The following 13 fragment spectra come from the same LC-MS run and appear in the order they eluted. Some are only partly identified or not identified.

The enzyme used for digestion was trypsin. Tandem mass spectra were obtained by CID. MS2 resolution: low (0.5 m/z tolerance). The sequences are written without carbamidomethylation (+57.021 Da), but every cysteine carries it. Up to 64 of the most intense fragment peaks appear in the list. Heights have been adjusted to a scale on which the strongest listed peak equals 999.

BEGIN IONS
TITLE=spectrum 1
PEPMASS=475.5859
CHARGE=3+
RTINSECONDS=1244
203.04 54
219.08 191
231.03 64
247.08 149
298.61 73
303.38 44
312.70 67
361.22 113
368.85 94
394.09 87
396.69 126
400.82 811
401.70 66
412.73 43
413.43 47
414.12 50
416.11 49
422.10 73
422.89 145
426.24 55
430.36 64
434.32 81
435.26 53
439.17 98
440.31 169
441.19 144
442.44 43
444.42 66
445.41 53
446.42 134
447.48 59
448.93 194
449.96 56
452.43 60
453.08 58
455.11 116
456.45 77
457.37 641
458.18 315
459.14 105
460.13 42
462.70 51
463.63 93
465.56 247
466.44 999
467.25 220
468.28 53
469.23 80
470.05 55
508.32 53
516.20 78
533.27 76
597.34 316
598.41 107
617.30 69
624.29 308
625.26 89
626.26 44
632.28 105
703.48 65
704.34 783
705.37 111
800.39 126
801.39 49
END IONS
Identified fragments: y5 at 632.28 | y7 at 800.39 | y7^2 at 400.82 | y11^2 at 597.34 | b2 at 231.03 | b6 at 624.29 | b6^2 at 312.70 | b7^2 at 361.22 | b8^2 at 396.69 | b9^2 at 446.42 | y4-NH3 at 516.20 | b4-NH3 at 439.17 | precursor-H2O^3 at 469.23 | b6 M+1 at 625.26 | y7 M+1 at 801.39
Proposed sequence: TEKPPAPAVQEEK with an M+1 precursor
ID confidence: almost certain
Modified residues: none
Calculated monoisotopic mass: 1422.7355 Da
Cleavages seen: 5 of 12

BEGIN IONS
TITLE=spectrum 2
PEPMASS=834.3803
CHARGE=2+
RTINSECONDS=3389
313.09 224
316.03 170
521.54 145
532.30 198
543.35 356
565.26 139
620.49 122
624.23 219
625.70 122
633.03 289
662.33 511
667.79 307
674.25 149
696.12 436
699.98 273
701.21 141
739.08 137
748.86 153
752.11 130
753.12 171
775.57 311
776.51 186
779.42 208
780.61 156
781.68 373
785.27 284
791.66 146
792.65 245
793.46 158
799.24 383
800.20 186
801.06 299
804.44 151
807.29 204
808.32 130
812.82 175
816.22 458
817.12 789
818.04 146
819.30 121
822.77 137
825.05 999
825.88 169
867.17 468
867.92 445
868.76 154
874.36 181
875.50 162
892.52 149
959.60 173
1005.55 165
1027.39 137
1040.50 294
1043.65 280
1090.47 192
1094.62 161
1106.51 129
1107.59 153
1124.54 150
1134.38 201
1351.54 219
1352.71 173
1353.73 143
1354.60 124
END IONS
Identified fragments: y5 at 662.33 | y6 at 775.57 | y9 at 1090.47 | y11 at 1351.54 | b2 at 316.03 | b7 at 892.52 | b8 at 1005.55 | y7 or b7-H2O at 874.36 | precursor-H2O^2 at 825.05 | y6 M+1 at 776.51 | y11 M+1 at 1352.71
Proposed sequence: WETCSEVINTNWK with an M+1 precursor
ID confidence: almost certain
Modified residues: only the fixed ones
Calculated monoisotopic mass: 1665.7457 Da
Cleavages seen: 4 of 12

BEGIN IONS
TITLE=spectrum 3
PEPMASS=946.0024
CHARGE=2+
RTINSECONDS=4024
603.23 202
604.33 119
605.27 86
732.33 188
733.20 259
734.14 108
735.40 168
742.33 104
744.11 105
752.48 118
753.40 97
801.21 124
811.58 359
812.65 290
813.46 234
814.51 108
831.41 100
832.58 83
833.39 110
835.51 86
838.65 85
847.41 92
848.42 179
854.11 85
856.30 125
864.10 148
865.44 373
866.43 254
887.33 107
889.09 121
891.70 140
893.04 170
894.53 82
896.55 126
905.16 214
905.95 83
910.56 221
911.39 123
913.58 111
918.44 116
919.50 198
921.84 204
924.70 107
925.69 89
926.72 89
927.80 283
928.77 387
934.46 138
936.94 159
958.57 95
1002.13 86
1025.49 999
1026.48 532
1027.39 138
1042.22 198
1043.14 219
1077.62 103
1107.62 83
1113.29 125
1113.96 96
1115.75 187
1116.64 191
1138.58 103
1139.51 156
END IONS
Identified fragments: y6 at 742.33 | y8 at 928.77 | y9 at 1025.49 | y10 at 1138.58 | b7 at 752.48 | b8 at 865.44 | b10 at 1077.62 | b7-NH3 at 735.40 | b8-H2O at 847.41 | b8-NH3 at 848.42 | b8 M+1 at 866.43 | y9 M+1 at 1026.48
Proposed sequence: LPQGDQLIPDAPELVER with an M+1 precursor
ID confidence: highly likely
Modified residues: none
Calculated monoisotopic mass: 1888.9894 Da
Cleavages seen: 5 of 16

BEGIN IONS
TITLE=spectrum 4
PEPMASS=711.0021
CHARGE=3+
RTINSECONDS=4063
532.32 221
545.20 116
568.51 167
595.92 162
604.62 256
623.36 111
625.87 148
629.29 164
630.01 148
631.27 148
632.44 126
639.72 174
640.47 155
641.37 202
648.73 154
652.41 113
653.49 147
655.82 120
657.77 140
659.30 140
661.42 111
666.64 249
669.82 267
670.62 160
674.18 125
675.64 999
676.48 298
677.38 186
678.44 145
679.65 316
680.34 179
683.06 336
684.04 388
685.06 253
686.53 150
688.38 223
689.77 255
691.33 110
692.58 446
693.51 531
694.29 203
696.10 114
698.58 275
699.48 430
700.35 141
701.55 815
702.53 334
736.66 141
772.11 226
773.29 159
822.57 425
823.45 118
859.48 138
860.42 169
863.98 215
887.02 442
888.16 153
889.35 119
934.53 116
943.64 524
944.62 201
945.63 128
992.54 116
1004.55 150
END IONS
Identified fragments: y11^2 at 623.36 | y12^2 at 679.65 | y14^2 at 772.11 | y15^2 at 822.57 | y16^2 at 887.02 | y17^2 at 943.64 | b6 at 659.30 | b18^2 at 992.54
Proposed sequence: DELETALIEHEMGDADTIK with an M+1 precursor
ID confidence: more likely than not

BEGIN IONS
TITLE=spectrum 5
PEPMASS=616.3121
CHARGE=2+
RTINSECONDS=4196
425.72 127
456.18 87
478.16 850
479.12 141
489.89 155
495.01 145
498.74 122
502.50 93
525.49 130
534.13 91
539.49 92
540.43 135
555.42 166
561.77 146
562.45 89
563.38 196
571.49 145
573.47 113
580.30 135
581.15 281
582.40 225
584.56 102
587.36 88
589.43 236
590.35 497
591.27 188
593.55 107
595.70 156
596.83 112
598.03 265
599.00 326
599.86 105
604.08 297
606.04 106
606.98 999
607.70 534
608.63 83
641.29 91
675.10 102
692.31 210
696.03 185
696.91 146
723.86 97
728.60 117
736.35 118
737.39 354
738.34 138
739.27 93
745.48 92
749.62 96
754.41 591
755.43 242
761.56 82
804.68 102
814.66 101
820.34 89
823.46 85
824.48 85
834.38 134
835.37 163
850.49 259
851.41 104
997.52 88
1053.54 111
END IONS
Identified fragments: y4 at 478.16 | y6 at 692.31 | y7 at 820.34 | b5 at 540.43 | b6 at 641.29 | b7 at 754.41 | b10 at 1053.54 | b7-H2O at 736.35 | b7-NH3 at 737.39 | precursor-H2O^2 at 606.98 | y4 M+1 at 479.12 | b7-NH3 M+1 at 738.34 | b7 M+1 at 755.43
Proposed sequence: NLALQTLPAMC
ID confidence: almost certain
Modified residues: only the fixed ones
Calculated monoisotopic mass: 1230.6101 Da
Cleavages seen: 5 of 10

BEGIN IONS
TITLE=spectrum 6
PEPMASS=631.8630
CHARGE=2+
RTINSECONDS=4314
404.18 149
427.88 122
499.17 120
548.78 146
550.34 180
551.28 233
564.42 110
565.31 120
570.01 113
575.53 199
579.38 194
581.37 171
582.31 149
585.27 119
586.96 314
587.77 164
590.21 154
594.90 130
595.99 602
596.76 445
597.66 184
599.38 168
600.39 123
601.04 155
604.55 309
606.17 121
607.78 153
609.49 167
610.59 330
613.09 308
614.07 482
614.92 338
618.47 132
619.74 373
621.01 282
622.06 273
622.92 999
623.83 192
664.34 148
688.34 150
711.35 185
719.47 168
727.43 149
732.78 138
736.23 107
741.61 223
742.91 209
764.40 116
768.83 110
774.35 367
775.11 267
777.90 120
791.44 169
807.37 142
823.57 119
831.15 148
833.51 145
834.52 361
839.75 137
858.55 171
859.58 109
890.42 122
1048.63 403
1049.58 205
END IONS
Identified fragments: y4 at 404.18 | y5 at 551.28 | y6 at 664.34 | y8 at 834.52 | y10 at 1048.63 | b5 at 499.17 | b7 at 711.35 | b8 at 858.55 | b6-NH3 at 581.37 | b8 M+1 at 859.58 | y10 M+1 at 1049.58
Proposed sequence: NVDVAVIFLGSK with an M+1 precursor
ID confidence: about even
Not ruled out: NVDVAVLFLGSK with an M+1 precursor - about even

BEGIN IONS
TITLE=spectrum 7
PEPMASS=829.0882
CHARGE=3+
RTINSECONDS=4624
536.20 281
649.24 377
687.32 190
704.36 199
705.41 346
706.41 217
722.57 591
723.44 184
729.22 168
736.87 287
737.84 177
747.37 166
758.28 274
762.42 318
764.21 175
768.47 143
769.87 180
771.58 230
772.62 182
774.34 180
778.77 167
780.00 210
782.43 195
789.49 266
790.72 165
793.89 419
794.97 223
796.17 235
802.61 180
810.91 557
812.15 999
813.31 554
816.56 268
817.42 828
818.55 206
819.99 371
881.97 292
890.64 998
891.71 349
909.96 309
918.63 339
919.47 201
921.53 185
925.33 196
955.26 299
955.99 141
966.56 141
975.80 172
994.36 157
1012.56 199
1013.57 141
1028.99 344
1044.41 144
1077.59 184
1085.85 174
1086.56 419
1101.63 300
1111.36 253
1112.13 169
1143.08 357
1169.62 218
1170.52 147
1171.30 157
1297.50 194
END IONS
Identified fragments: y4 at 536.20 | y5 at 649.24 | y6 at 812.15 | y7 at 925.33 | y8 at 1012.56 | y12^2 at 704.36 | y13^2 at 768.47 | y15^2 at 890.64 | y16^2 at 955.26 | y17^2 at 1028.99 | y18^2 at 1085.85 | y19^3 at 762.42 | b6 at 705.41 | b9 at 1077.59 | b13^2 at 736.87 | b16^2 at 918.63 | b20^2 at 1169.62 | b6-H2O at 687.32 | y6 M+1 at 813.31 | y8 M+1 at 1013.57
Proposed sequence: VTIDFEPFKPINASLYLCDNK with an M+1 precursor
ID confidence: almost certain
Modified residues: only the fixed ones
Calculated monoisotopic mass: 2483.2406 Da
Cleavages seen: 13 of 20

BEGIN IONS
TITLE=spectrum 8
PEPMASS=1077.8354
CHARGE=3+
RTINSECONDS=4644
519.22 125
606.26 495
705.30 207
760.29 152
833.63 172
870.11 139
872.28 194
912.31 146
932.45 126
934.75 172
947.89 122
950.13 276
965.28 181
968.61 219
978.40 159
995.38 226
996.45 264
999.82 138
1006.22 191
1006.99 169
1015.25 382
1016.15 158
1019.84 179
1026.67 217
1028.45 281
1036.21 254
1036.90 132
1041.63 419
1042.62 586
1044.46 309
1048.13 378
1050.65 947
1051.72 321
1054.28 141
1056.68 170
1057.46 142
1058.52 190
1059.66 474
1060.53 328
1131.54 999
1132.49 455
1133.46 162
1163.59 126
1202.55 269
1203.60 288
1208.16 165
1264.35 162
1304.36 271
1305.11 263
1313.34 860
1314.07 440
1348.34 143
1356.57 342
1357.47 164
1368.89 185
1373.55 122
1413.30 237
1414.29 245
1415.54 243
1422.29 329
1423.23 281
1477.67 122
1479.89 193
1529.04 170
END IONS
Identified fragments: y4 at 519.22 | y5 at 606.26 | y6 at 705.30 | y10 at 1131.54 | y11 at 1202.55 | b12 at 1373.55 | b17^2 at 1015.25 | b18^2 at 1050.65 | b20^2 at 1163.59 | b23^2 at 1313.34 | b24^2 at 1356.57 | b25^2 at 1422.29 | b27^2 at 1529.04 | b18-H2O^2 at 1041.63 | b25-H2O^2 at 1413.30 | y10 M+1 at 1132.49
Proposed sequence: SFPVTHPDEYSLYFANCAPESLVSMNVR with an M+1 precursor
ID confidence: highly likely
Modified residues: only the fixed ones
Calculated monoisotopic mass: 3229.4849 Da
Cleavages seen: 9 of 27

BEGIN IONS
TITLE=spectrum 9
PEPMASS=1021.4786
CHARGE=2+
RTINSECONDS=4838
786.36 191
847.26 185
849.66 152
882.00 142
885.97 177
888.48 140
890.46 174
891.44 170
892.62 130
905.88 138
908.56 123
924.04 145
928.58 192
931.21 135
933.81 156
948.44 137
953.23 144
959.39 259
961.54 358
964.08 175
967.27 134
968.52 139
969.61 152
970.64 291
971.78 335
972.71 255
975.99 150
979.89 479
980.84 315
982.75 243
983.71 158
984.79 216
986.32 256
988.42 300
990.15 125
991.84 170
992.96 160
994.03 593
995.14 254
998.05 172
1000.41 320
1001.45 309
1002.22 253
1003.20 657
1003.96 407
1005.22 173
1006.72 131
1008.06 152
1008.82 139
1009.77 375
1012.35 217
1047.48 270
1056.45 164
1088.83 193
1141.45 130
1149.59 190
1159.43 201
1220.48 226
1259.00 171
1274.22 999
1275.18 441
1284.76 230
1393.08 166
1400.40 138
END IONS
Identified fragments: y8 at 786.36 | y11 at 1047.48 | y19^2 at 964.08 | b8 at 847.26
Proposed sequence: NIMDMNAGFGGFAAAIESPK with an M+1 precursor
ID confidence: less likely

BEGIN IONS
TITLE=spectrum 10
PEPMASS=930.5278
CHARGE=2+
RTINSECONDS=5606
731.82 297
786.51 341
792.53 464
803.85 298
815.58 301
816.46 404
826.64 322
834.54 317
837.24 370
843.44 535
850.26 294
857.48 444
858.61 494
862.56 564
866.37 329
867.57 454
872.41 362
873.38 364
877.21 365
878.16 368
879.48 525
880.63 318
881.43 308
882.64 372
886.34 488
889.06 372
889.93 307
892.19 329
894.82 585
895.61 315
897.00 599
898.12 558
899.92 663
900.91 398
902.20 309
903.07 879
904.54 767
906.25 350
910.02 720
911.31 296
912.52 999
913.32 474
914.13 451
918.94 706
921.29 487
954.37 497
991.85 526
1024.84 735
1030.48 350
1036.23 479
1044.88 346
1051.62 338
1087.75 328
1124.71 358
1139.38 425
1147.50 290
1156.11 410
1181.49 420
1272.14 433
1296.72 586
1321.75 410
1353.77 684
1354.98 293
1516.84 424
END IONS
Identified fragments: y7 at 826.64 | y11 at 1296.72 | y12 at 1353.77 | y13 at 1516.84 | y14^2 at 815.58 | precursor-H2O^2 at 921.29
Proposed sequence: TQIYGPIEMIQILAIR with an M+1 precursor
ID confidence: more likely than not

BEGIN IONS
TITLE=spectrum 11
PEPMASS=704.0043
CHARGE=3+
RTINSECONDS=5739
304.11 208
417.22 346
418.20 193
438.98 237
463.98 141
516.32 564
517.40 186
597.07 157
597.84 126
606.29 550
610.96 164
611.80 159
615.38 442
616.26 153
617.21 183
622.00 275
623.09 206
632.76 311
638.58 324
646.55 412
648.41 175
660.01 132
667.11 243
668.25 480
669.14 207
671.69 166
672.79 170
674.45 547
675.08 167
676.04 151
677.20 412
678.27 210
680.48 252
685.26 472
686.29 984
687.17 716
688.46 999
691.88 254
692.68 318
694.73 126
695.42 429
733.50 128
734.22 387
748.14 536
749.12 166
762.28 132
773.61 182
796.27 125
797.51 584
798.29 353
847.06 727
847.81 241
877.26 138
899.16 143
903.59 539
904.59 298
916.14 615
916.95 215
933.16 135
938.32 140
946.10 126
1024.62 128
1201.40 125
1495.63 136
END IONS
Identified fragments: y2 at 304.11 | y3 at 417.22 | y4 at 516.32 | y5 at 615.38 | y6 at 762.28 | y8 at 1024.62 | y11^2 at 688.46 | y13^2 at 773.61 | y16^2 at 916.14 | b7 at 734.22 | b12^2 at 674.45 | b13^2 at 748.14 | b14^2 at 797.51 | b15^2 at 847.06 | b16^2 at 903.59 | y4 M+1 at 517.40 | y5 M+1 at 616.26
Proposed sequence: YDPSTGIYGMDFFVVLER with an M+1 precursor
ID confidence: almost certain
Modified residues: none
Calculated monoisotopic mass: 2107.9925 Da
Cleavages seen: 9 of 17

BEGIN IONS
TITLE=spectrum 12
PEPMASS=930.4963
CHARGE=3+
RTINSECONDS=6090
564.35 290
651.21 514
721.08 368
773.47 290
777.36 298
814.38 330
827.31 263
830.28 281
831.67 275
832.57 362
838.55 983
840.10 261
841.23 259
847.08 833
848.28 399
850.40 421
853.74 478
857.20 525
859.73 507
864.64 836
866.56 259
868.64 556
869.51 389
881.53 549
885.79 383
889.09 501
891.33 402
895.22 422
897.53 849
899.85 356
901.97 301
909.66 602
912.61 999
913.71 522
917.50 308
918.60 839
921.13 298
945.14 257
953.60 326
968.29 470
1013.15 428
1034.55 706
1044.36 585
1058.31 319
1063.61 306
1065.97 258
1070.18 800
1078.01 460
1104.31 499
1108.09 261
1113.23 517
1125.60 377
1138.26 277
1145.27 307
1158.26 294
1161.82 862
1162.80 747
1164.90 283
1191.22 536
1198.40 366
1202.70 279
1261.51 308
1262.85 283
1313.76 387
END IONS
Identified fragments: y6 at 564.35 | y7 at 651.21 | y11 at 1125.60 | y16^2 at 814.38 | b8 at 777.36 | b13 at 1262.85 | b17^2 at 832.57 | b20^2 at 1013.15 | b22^2 at 1113.23
Proposed sequence: IAPAIPTIADVVTSSNLFDVLSSTSGGR with an M+1 precursor
ID confidence: highly likely
Modified residues: none
Calculated monoisotopic mass: 2787.4654 Da
Cleavages seen: 7 of 27

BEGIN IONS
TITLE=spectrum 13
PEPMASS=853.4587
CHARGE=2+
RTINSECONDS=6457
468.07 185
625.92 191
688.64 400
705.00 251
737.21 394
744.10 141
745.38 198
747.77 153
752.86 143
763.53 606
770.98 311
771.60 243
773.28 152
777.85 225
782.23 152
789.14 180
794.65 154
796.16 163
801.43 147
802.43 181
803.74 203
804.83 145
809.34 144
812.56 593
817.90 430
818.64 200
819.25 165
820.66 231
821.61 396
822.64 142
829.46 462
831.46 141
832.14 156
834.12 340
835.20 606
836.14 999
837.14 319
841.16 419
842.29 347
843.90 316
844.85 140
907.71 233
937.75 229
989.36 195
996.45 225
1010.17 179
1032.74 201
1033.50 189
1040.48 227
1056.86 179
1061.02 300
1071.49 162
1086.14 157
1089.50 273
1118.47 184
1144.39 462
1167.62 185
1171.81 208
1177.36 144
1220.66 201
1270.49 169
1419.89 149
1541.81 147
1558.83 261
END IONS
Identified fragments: y6 at 763.53 | y8 at 989.36 | y9 at 1118.47 | y12 at 1419.89 | b8 at 829.46 | b10 at 1089.50 | b14 at 1558.83 | y6-H2O at 745.38 | b10-H2O at 1071.49 | b14-NH3 at 1541.81 | precursor-H2O^2 at 843.90
Proposed sequence: DVATVTELLM[Oxidation]NELLK with an M+1 precursor
ID confidence: almost certain
Modified residues: oxidation on M10
Calculated monoisotopic mass: 1703.9015 Da
Cleavages seen: 7 of 14